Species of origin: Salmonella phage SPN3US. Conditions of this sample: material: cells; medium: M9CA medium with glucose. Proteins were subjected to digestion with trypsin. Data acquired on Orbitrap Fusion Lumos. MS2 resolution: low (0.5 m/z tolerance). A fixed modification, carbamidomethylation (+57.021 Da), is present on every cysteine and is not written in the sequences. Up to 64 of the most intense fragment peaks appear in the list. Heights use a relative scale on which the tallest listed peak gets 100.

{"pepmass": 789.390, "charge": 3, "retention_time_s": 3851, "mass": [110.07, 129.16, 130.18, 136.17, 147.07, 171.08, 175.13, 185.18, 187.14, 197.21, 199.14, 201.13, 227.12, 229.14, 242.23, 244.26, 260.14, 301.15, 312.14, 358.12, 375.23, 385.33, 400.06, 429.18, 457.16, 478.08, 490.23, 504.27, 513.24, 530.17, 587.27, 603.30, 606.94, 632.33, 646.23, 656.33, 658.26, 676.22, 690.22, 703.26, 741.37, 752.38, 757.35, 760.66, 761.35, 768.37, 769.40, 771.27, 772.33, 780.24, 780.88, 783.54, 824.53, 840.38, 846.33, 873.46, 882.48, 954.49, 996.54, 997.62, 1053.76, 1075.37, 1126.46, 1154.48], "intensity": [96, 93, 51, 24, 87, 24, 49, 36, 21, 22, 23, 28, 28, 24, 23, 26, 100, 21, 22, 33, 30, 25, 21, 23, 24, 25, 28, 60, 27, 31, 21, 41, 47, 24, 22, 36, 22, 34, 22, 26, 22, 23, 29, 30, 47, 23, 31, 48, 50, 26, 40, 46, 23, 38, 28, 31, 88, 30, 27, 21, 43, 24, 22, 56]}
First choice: KVLES(fo)AIANAEHNDGADIDDLK
Probability: 80%
Alternatives: none of these, 20%
Labelled peaks:
| m/z | ion |
|---|---|
| 147.07 | y1 |
| 260.14 | y2 |
| 375.23 | y3 |
| 490.23 | y4 |
| 603.30 | y5 |
| 846.33 | y8 |
| 1075.37 | y10 |
| 606.94 | y11^2+ |
| 676.22 | y19^3+ |
| 171.08 | b3^2+ |
| 656.33 | b6 |
| 769.40 | b7 |
| 385.33 | b7^2+ |
| 840.38 | b8 |
| 954.49 | b9 |
| 513.24 | b10^2+ |
| 1154.48 | b11 |
| 646.23 | b12^2+ |
| 761.35 | b14^2+ |
| 882.48 | b17^2+ |
| 996.54 | b19^2+ |
| 1053.76 | b20^2+ |
| 129.16 | y1-H2O |
| 242.23 | y2-H2O |
| 703.26 | b13^2+ or b20^3+ |
| 783.54 | p-H2O^3+ |
| 110.07 | immonium H |